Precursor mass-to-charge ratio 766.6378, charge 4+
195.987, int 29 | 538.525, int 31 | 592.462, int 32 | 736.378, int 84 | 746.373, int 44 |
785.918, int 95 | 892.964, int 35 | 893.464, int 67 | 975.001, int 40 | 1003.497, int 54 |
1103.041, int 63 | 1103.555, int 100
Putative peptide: DLKEM(ox)LIAEGYDVVADLGRGDEALEAVR
P(correct): 60%
Other possibilities: -
Neutral mass: 3062.522 Da
Matched peaks: 736.378: y14++, 785.918: y15++, 892.964: y17++, 1103.041: y21++, 746.373: b6, 975.001: b18++, 893.464: y17++ isotope

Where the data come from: The analysed material came from Ferrimicrobium acidiphilum DSM 19497. Sample conditions: strain: DSM 19497; material: cells. The peptides result from digestion with trypsin. Measured on Orbitrap Fusion (HCD).